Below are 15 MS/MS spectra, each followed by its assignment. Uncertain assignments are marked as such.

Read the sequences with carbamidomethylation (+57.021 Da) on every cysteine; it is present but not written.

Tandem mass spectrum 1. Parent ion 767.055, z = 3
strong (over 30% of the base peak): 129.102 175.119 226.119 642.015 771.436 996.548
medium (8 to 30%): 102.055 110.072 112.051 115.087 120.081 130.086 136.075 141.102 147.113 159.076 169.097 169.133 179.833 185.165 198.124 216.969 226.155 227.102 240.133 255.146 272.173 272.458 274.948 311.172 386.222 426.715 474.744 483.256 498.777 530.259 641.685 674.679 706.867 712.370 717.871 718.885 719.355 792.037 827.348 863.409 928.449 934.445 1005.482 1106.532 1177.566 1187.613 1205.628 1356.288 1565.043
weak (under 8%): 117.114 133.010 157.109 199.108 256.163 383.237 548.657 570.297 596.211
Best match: no confident match

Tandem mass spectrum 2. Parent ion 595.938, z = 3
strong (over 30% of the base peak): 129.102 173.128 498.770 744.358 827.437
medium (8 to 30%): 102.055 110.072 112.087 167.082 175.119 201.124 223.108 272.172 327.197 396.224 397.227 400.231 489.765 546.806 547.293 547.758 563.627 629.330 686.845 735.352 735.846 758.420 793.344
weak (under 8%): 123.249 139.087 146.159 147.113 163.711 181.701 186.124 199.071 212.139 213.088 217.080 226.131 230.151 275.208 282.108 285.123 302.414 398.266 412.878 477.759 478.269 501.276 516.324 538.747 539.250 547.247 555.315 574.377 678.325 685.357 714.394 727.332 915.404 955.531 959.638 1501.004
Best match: SIDDNSTKS(+79.97)EKQTPR
ID confidence: firm, 98%
Close rivals: nothing close
Peak labels:
* 175.12 = y1
* 272.17 = y2
* 501.28 = y4
* 758.42 = y6
* 678.33 = y11++
* 735.85 = y12++
* 793.34 = y13++
* 201.12 = b2
* 827.44 = y7-H3PO4
* 955.53 = y8-H3PO4
* 478.27 = y8-H3PO4++
* 629.33 = y11-H3PO4++
* 686.85 = y12-H3PO4++
* 727.33 = y12-NH3++
* 744.36 = y13-H3PO4++
* 173.13 = a2
* 102.06 = imm E
* 112.09 = imm R-NH3

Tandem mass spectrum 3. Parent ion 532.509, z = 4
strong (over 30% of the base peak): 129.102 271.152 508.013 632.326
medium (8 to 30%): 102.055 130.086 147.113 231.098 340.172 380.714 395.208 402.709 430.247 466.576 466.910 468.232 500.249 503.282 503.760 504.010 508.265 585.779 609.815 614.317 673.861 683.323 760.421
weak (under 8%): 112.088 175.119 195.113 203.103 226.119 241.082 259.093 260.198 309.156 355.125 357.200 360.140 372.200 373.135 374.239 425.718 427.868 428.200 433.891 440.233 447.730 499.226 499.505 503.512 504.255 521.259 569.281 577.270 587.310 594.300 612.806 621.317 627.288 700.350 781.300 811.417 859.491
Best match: RNS(+79.97)QTNKTEEVKEENLK
ID confidence: good, 95%
Close rivals: nothing close
Peak labels:
* 147.11 = y1
* 260.20 = y2
* 374.24 = y3
* 503.28 = y4
* 632.33 = y5
* 760.42 = y6
* 380.71 = y6++
* 859.49 = y7
* 430.25 = y7++
* 609.82 = y10++
* 673.86 = y11++
* 271.15 = b2
* 781.30 = b6
* 129.10 = y1-H2O
* 130.09 = y1-NH3
* 614.32 = y5-H2O
* 372.20 = y6-NH3++
* 340.17 = b3-H3PO4
* 468.23 = b4-H3PO4
* 569.28 = b5-H3PO4
* 683.32 = b6-H3PO4
* 811.42 = b7-H3PO4
* 585.78 = b10-H3PO4++
* 508.01 = prec-H3PO4++++
* 203.10 = int. TE-CO
* 231.10 = int. TE
* 241.08 = int. EE-H2O
* 259.09 = int. EE
* 355.13 = int. EEN-H2O
* 360.14 = int. TEE
* 373.14 = int. EEN
* 102.06 = imm E
* 112.09 = imm R-NH3
* 508.27 = prec-H3PO4++++ isotope

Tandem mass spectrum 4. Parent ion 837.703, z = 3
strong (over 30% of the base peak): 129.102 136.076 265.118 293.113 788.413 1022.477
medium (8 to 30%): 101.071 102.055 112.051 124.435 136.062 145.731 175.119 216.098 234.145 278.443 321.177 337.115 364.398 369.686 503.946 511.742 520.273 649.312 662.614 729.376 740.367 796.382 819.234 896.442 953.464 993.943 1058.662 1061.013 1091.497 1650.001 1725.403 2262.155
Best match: YESQNTELKTQS(+79.97)PEFEAQSSK
ID confidence: good, 90%
Close rivals: YESQNTELKT(+79.97)QSPEFEAQSSK (speculative, 5%)
Localization is not certain.
Peak labels under the best match:
* 234.15 = y2
* 321.18 = y3
* 520.27 = y5
* 649.31 = y6
* 796.38 = y7
* 1022.48 = y9
* 511.74 = y9++
* 293.11 = b2
* 129.10 = y1-H2O
* 1091.50 = y10-H3PO4
* 896.44 = y16-H3PO4++
* 953.46 = y17-H3PO4++
* 993.94 = y17-NH3++
* 1061.01 = y19-H3PO4++
* 265.12 = a2
* 216.10 = int. SQ
* 101.07 = imm Q
* 102.06 = imm E
* 136.08 = imm Y

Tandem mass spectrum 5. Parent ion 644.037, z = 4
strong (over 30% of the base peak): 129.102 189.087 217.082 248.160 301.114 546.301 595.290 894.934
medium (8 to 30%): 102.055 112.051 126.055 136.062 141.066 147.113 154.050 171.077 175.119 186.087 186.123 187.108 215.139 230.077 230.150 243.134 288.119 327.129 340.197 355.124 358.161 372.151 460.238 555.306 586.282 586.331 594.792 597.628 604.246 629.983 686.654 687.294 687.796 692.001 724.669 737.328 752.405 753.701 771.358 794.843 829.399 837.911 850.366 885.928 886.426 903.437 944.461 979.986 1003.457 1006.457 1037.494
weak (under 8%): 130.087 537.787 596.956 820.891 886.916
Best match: SEANDAVNS(+79.97)STKEEKGEEKPDTK
ID confidence: tentative, 40%
Close rivals: SEANDAVNSS(+79.97)TKEEKGEEKPDTK (speculative, 35%); SEANDAVNSST(+79.97)KEEKGEEKPDTK (speculative, 25%)
Localization is not certain.
Peak labels under the best match:
* 147.11 = y1
* 248.16 = y2
* 460.24 = y4
* 903.44 = y8
* 886.92 = y15++
* 724.67 = y19+++
* 217.08 = b2
* 288.12 = b3
* 687.29 = b7
* 129.10 = y1-H2O
* 130.09 = y1-NH3
* 230.15 = y2-H2O
* 886.43 = y8-NH3
* 837.91 = y15-H3PO4++
* 894.93 = y16-H3PO4++
* 944.46 = y17-H3PO4++
* 979.99 = y18-H3PO4++
* 1037.49 = y19-H3PO4++
* 189.09 = a2
* 301.11 = int. AND
* 372.15 = int. ANDA
* 102.06 = imm E

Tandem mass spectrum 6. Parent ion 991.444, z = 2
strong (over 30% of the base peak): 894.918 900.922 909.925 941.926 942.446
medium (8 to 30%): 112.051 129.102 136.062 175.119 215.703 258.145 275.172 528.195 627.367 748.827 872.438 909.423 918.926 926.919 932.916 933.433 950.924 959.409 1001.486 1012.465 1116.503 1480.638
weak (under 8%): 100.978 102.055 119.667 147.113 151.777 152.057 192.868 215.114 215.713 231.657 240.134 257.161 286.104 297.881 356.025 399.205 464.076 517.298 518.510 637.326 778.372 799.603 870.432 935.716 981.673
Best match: GSLGS(+79.97)QGAKDEPEEELQK
ID confidence: fair, 65%
Close rivals: GS(+79.97)LGSQGAKDEPEEELQK (speculative, 30%)
Localization is not certain.
Peak labels under the best match:
* 147.11 = y1
* 275.17 = y2
* 517.30 = y4
* 872.44 = y7
* 1001.49 = y8
* 1116.50 = y9
* 258.15 = b3
* 129.10 = y1-H2O
* 257.16 = y2-H2O
* 870.43 = y16-H3PO4++
* 240.13 = b3-H2O
* 1012.47 = b11-H3PO4
* 748.83 = b15-H3PO4++
* 942.45 = prec-H3PO4++
* 102.06 = imm E

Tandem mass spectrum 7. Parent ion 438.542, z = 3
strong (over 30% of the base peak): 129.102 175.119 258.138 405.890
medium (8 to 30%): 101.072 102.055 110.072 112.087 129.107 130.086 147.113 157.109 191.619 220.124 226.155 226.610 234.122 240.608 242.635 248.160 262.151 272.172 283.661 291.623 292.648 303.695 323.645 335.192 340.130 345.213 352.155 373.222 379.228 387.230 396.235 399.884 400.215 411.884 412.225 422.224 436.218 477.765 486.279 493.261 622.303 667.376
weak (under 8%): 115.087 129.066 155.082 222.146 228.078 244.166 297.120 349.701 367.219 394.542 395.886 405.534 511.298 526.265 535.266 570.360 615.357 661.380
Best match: unassigned

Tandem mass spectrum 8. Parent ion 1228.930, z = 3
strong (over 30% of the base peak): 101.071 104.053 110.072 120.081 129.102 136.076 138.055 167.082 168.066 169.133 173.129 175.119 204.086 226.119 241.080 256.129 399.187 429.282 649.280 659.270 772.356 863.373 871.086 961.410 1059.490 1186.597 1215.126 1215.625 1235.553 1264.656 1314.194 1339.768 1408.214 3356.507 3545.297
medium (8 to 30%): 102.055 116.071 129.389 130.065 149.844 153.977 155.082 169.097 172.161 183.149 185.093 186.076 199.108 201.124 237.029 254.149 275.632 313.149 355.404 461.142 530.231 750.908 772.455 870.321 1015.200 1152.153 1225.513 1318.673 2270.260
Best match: unidentified

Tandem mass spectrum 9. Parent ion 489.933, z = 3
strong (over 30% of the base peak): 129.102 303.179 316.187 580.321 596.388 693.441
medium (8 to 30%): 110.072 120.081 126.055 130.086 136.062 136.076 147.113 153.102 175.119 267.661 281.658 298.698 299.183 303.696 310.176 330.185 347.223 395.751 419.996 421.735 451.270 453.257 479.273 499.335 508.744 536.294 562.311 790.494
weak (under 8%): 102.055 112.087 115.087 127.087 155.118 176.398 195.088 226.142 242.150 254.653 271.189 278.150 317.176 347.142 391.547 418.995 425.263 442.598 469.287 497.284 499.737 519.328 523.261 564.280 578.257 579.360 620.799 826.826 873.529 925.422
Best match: RAAPTT(+79.97)PPPPVKR
ID confidence: firm, 98%
Close rivals: nothing close
Peak labels:
* 175.12 = y1
* 499.34 = y4
* 596.39 = y5
* 298.70 = y5++
* 693.44 = y6
* 347.22 = y6++
* 790.49 = y7
* 395.75 = y7++
* 299.18 = b3
* 497.28 = b5
* 579.36 = y5-NH3
* 873.53 = y8-H3PO4
* 479.27 = b5-H2O
* 580.32 = b6-H3PO4
* 271.19 = a3
* 469.29 = a5
* 519.33 = int. PPPVK
* 112.09 = imm R-NH3

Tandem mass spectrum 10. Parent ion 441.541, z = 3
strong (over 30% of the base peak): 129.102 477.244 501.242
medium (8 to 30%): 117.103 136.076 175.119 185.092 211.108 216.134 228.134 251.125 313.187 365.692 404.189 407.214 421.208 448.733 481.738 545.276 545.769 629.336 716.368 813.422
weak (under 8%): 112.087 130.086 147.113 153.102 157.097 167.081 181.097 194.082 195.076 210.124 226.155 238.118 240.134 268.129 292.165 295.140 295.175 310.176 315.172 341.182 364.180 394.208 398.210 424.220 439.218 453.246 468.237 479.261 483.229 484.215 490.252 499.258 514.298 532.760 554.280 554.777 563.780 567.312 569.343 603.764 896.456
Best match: VQTT(+79.97)PSKPGGDR
ID confidence: good, 95%
Close rivals: nothing close
Peak labels:
* 175.12 = y1
* 404.19 = y4
* 501.24 = y5
* 251.13 = y5++
* 629.34 = y6
* 315.17 = y6++
* 716.37 = y7
* 813.42 = y8
* 407.21 = y8++
* 228.13 = b2
* 483.23 = y5-H2O
* 484.22 = y5-NH3
* 398.21 = y8-H2O++
* 896.46 = y9-H3PO4
* 448.73 = y9-H3PO4++
* 499.26 = y10-H3PO4++
* 603.76 = y11-NH3++
* 210.12 = b2-H2O
* 211.11 = b2-NH3
* 157.10 = int. PS-CO
* 167.08 = int. PS-H2O
* 185.09 = int. PS
* 216.13 = int. SK
* 226.16 = int. KP
* 295.18 = int. PSK-H2O
* 313.19 = int. PSK
* 112.09 = imm R-NH3

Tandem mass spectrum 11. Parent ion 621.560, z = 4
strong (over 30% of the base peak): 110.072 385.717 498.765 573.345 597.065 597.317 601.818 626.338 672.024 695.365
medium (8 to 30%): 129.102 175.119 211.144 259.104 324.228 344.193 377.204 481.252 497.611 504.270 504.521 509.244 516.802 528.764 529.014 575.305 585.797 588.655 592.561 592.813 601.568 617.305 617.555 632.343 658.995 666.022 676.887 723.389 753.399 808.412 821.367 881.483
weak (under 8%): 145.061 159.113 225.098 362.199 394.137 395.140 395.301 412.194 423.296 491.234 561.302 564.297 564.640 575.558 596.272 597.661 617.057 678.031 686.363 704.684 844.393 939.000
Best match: no confident match

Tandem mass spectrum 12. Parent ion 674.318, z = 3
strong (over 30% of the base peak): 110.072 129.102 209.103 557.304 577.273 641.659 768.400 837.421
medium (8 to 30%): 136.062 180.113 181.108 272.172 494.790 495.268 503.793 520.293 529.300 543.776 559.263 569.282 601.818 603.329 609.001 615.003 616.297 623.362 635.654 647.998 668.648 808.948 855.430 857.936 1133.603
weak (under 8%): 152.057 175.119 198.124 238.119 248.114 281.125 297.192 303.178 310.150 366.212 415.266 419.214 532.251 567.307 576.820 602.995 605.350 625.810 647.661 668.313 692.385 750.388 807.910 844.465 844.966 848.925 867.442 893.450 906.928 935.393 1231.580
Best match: HATGKKS(+79.97)PAKS(+79.97)PNPSTPR
ID confidence: firm, 99%
Close rivals: nothing close
Peak labels:
* 175.12 = y1
* 272.17 = y2
* 557.30 = y5
* 768.40 = y7
* 935.39 = y8
* 532.25 = y9++
* 1231.58 = y11
* 616.30 = y11++
* 906.93 = y16++
* 209.10 = b2
* 310.15 = b3
* 495.27 = b5
* 623.36 = b6
* 543.78 = b10++
* 750.39 = y7-H2O
* 837.42 = y8-H3PO4
* 419.21 = y8-H3PO4++
* 1133.60 = y11-H3PO4
* 567.31 = y11-H3PO4++
* 857.94 = y16-H3PO4++
* 893.45 = y17-H3PO4++
* 605.35 = b6-H2O
* 303.18 = b6-H2O++
* 692.39 = b7-H3PO4
* 494.79 = b10-H3PO4++
* 181.11 = a2
* 641.66 = prec-H3PO4+++
* 668.31 = prec-H2O+++
* 668.65 = prec-NH3+++
* 297.19 = int. PAK
* 415.27 = int. TGKK
* 110.07 = imm H

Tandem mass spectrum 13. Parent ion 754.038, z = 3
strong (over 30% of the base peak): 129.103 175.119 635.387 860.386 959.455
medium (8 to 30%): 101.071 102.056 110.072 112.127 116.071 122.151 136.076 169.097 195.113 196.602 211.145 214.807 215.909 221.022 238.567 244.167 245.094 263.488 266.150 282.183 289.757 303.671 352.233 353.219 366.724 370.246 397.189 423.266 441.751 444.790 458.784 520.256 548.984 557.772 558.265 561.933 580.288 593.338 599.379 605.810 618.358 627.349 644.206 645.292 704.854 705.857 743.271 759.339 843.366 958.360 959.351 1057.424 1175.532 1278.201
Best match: GLKAPPAPLAASEVTNSNS(+79.97)AER
ID confidence: good, 95%
Close rivals: GLKAPPAPLAASEVTNS(+79.97)NSAER (speculative, 5%)
Localization is not certain.
Peak labels under the best match:
* 175.12 = y1
* 743.27 = y6
* 958.36 = y8
* 1057.42 = y9
* 370.25 = b4
* 635.39 = b7
* 366.72 = b8++
* 423.27 = b9++
* 458.78 = b10++
* 558.27 = y5-H3PO4
* 645.29 = y6-H3PO4
* 759.34 = y7-H3PO4
* 860.39 = y8-H3PO4
* 959.46 = y9-H3PO4
* 1175.53 = y11-H3PO4
* 282.18 = b3-NH3
* 352.23 = b4-H2O
* 353.22 = b4-NH3
* 618.36 = b7-NH3
* 593.34 = b13-H2O++
* 169.10 = int. AP
* 195.11 = int. PP
* 211.15 = int. PL
* 266.15 = int. APP
* 102.06 = imm E
* 959.35 = y8 isotope

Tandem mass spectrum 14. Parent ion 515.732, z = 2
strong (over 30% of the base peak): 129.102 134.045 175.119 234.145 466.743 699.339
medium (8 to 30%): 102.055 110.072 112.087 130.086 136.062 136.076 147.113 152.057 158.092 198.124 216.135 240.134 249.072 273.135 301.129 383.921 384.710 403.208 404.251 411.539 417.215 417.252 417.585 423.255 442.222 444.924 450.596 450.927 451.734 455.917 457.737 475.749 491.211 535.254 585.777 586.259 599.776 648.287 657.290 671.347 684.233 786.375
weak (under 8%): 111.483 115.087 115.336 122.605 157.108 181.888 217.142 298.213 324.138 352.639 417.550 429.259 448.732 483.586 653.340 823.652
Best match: RS(+79.97)SSEGLSK
ID confidence: speculative, 35%
Close rivals: RSS(+79.97)SEGLSK (speculative, 30%); RSSS(+79.97)EGLSK (speculative, 30%)
Localization is not certain.
Peak labels under the best match:
* 147.11 = y1
* 234.15 = y2
* 404.25 = y4
* 684.23 = b6
* 129.10 = y1-H2O
* 130.09 = y1-NH3
* 216.14 = y2-H2O
* 586.26 = b6-H3PO4
* 699.34 = b7-H3PO4
* 786.38 = b8-H3PO4
* 466.74 = prec-H3PO4++
* 102.06 = imm E
* 112.09 = imm R-NH3

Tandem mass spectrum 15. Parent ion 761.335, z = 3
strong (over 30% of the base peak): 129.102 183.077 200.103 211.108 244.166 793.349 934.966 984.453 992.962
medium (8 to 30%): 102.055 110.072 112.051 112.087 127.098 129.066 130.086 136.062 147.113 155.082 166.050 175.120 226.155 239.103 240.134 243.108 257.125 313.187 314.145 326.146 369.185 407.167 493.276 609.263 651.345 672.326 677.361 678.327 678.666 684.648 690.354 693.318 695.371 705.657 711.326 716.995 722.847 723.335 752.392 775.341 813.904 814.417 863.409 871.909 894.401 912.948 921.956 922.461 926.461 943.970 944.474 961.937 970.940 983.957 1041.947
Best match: AQGGQTQS(+79.97)PTKSHTPSPTS(+79.97)PK
ID confidence: fair, 70%
Close rivals: AQGGQTQSPTKS(+79.97)HTPSPTS(+79.97)PK (speculative, 10%); AQGGQT(+79.97)QSPTKSHTPSPTS(+79.97)PK (speculative, 5%)
Localization is not certain.
Peak labels under the best match:
* 147.11 = y1
* 244.17 = y2
* 609.26 = y5
* 793.35 = y7
* 894.40 = y8
* 722.85 = y13++
* 1041.95 = y19++
* 200.10 = b2
* 257.13 = b3
* 314.15 = b4
* 129.10 = y1-H2O
* 130.09 = y1-NH3
* 226.16 = y2-H2O
* 313.19 = y3-H3PO4
* 695.37 = y7-H3PO4
* 775.34 = y7-H2O
* 871.91 = y16-H3PO4++
* 992.96 = y19-H3PO4++
* 183.08 = b2-NH3
* 243.11 = int. QGG
* 326.15 = int. SHT
* 110.07 = imm H

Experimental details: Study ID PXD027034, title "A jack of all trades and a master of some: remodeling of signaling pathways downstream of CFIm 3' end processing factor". Organism: Homo sapiens. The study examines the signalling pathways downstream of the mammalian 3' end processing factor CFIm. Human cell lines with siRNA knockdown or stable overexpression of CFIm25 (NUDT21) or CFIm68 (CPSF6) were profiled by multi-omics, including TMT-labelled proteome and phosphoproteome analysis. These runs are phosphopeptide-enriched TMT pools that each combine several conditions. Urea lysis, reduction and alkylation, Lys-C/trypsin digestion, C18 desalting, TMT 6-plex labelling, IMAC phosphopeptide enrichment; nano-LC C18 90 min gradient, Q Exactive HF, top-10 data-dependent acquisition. Acquisition was done on Q Exactive HF.